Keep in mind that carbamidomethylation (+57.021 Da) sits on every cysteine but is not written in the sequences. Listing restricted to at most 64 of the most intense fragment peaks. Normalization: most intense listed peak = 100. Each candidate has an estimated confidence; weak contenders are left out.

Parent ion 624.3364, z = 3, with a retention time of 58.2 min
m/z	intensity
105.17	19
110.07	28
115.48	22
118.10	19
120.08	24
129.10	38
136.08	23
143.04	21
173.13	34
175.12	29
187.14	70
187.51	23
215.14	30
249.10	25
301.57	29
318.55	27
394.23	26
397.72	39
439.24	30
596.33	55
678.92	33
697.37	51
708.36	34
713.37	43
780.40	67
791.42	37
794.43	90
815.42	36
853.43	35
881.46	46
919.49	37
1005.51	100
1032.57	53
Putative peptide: APVHFVEPLSPTGVAGHR [good, 90%]
Calculated mass: 1869.9850 Da
Cleavages seen: 7 of 17
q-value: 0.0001
Peaks accounted for:
Imm-H 110.07
Imm-F 120.08
y1 175.12
y8++ 397.72
b8++ 439.24
y6 596.33
y7 697.37
b7 780.40
y8 794.43
y9 881.46

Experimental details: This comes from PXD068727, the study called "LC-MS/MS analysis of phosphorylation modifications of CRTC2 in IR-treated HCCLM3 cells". Species of origin: Homo sapiens. Sample conditions: strain: HCCLM3; material: cells; treatment: ionizing irradiation; extract: CRTC2 pull-down, tryptic digest. Protease: trypsin. MS/MS on Orbitrap Eclipse, fragmentation by HCD.